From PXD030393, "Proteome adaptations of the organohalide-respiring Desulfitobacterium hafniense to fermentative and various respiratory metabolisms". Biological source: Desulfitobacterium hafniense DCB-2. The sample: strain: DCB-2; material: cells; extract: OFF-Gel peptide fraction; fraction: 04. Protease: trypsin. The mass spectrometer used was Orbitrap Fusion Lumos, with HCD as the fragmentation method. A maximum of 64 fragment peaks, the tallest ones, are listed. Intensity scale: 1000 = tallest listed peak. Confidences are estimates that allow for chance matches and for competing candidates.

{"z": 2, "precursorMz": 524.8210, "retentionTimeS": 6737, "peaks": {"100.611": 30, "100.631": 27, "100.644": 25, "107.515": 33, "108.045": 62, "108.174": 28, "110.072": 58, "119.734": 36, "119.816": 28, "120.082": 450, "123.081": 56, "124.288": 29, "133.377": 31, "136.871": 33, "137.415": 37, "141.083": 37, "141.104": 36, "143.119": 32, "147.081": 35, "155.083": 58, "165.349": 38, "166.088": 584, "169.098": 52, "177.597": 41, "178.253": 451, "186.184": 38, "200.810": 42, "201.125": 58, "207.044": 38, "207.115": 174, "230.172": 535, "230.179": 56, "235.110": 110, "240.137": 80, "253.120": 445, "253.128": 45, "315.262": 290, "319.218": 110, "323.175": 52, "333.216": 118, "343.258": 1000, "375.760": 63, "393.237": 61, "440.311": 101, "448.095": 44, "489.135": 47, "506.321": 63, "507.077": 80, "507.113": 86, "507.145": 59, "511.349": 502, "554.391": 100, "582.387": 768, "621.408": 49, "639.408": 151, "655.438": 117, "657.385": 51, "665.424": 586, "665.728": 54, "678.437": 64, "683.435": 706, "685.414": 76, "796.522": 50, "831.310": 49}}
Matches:
- [+229.1629]-IPAATLSF [0.99]
Modified residues: a TMT 6/10/11-plex tag on the N-terminus | Formula: C47[13C]4H82N9[15N]O13 | Precursor mass error: +10.2 ppm | Organism: Desulfitobacterium hafniense | Peptide ends: one end was not made by the enzyme | Order taken from the database: none
Fragment matches:
immonium F 120.082
int PA-CO 141.104
y1 166.088
int PA 169.098
int LS 201.125
whole tag 230.172
y2-H2O 235.110
int PAA 240.137
y2 253.120
a1 315.262
b1 343.258
b2 440.311
b3 511.349
a4 554.391
b4 582.387
a5 655.438
b5-H2O 665.424
b5 683.435
b6 796.522